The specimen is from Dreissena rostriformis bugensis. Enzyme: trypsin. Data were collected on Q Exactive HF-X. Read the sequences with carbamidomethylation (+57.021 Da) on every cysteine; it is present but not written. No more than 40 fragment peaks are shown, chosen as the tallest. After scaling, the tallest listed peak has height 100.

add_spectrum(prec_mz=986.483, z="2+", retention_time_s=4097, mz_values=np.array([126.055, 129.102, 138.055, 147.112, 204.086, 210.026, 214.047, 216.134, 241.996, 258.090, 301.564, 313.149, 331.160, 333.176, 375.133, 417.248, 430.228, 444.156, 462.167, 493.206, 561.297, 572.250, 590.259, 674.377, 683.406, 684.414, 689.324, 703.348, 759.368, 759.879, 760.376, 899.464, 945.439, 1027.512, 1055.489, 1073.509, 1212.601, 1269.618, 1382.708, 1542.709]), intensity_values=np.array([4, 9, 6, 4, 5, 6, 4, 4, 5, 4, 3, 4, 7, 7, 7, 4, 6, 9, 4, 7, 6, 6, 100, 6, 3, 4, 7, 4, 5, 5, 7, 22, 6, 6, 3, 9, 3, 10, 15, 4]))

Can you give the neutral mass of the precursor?
M = (m/z − 1.00728) × 2 = 1970.951 Da.

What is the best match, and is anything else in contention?
* SKDVCLGGQGAPLVPCGEK | 99%

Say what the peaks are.
590.259 b5; 899.464 y8; 1382.708 b14; 1269.618 y13; 444.156 PCGE internal; 1073.509 b11; 129.102 y1-H2O; 333.176 y3; 689.324 y6; 493.206 y4; 375.133 DVC internal; 331.160 b3; 1027.512 y10; 572.250 b5-H2O; 430.228 b4; 945.439 b9; 147.112 y1; 703.348 b6; 216.134 b2; 258.090 PC internal; 313.149 b3-H2O; 1212.601 y12; 1055.489 b11-H2O

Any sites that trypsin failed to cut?
Number missed: 1, directly after K2.